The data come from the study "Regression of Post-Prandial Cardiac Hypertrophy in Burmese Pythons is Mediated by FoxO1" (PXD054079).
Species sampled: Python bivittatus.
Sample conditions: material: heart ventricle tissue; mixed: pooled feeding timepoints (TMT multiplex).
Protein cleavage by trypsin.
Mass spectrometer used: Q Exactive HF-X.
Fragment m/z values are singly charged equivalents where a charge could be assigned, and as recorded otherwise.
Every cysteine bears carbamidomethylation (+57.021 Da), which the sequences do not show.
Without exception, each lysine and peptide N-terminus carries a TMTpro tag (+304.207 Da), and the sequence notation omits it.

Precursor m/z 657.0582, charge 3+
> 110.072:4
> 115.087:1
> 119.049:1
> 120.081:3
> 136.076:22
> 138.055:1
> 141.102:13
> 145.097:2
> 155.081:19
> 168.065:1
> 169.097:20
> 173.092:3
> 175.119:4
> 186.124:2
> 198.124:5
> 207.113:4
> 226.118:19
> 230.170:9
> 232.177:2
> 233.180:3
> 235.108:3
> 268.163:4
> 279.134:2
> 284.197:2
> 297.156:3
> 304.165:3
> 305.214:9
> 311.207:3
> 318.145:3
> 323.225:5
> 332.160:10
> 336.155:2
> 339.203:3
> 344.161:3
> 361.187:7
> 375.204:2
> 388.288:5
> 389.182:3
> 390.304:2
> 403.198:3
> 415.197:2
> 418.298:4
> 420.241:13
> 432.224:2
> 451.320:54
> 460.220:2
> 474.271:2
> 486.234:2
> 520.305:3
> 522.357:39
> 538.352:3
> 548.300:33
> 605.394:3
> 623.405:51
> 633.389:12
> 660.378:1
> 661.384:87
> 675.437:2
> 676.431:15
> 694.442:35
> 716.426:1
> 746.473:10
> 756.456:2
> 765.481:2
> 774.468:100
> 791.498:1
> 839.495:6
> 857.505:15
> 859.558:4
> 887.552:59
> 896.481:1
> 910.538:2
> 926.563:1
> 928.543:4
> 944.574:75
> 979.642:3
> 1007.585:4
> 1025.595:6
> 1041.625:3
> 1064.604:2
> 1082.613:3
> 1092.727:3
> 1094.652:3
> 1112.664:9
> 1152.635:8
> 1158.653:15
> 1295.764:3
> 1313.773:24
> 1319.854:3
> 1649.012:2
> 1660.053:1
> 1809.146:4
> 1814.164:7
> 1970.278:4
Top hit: DQLLLGPAYATAK
How sure: 99%
Chemical formula: C78[13C]14H151N17[15N]4O25; Calculated mass: 1968.1541 Da; Intensity explained: 82%; Bonds covered: 12 of 12; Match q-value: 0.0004; Protein: Trifunctional enzyme subunit beta, mitochondrial (HADHB, A0A9F2QAJ6); Residues: 348-360; Taxon: Python bivittatus; Neutral mass: 1968.153 Da
Fragment matches: y1 +K (451.320), y2 +A (522.357), y3 +T (623.405), y4 +A (694.442), y5 +Y (857.505), y6 +A (928.543), y7 +P (1025.595), y8 +G (1082.613), b1 +D (420.241), b2 +Q (548.300), b3 +L (661.384), b4 +L (774.468), b5 +L (887.552), b6 +G (944.574), b7 +P (1041.625), b8 +A (1112.664), y3-H2O (605.394), y4-H2O (676.431), y5-H2O (839.495), y6-H2O (910.538), y7-H2O (1007.585), y8-H2O (1064.604), b4-H2O (756.456), b6-H2O (926.563), b8-H2O (1094.652), a2 (520.305), a3 (633.389), a4 (746.473), a5 (859.558), internal-PA-CO (141.102), internal-AT-CO (145.097), internal-GP (155.081), internal-PA (169.097), internal-AT (173.092), internal-AY-CO (207.113), internal-GPA (226.118), internal-AY (235.108), internal-LGP (268.163), internal-LLG (284.197), internal-YAT-H2O (318.145), internal-PAY (332.160), internal-YAT (336.155), internal-LGPA (339.203), internal-GPAY (389.182), internal-PAYA (403.198), Imm-Y (136.076), whole tag (305.214)